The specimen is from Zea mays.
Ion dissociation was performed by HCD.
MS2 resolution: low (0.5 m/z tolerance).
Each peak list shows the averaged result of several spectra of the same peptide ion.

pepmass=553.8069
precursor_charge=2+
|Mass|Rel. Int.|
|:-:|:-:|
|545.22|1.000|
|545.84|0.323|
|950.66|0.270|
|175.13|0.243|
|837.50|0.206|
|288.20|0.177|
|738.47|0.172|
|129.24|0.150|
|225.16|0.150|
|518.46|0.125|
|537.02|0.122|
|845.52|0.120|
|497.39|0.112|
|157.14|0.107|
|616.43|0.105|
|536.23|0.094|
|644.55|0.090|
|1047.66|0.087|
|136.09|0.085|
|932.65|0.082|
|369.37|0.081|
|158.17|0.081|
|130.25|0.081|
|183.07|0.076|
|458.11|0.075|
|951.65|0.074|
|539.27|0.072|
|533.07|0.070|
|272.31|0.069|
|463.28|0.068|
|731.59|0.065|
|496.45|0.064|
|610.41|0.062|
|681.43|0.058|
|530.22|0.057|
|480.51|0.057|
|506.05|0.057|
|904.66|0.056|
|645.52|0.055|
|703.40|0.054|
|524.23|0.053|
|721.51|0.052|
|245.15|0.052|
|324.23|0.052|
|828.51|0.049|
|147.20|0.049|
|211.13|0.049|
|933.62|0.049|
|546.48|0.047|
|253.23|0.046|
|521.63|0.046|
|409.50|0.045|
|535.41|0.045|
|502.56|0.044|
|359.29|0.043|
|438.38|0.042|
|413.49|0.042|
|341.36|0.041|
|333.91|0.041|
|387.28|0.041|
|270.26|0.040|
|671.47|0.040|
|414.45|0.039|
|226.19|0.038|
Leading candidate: RIVQFSNSR
Conf.: secure, 99%
Mods: none; Chemical formula: C47H79N17O14; Calculated monoisotopic mass: 1105.5992 Da; Matched intensity: 52%; Residues whose order the peaks leave open: none
Marked peaks: 545.22 [p-H2O++] | 950.66 [y8] | 175.13 [y1] | 837.50 [y7] | 738.47 [y6] | 129.24 [a1] | 845.52 [b7] | 497.39 [b4] | 157.14 [y1-H2O] | 644.55 [b5] | 932.65 [b8] | 369.37 [b3] | 951.65 [y8 isotope] | 463.28 [y4] | 731.59 [b6] | 610.41 [y5] | 721.51 [y6-NH3] | 245.15 [y2-NH3] | 828.51 [b7-NH3] | 253.23 [b2-NH3] | 359.29 [y3-NH3] | 341.36 [a3] | 270.26 [b2]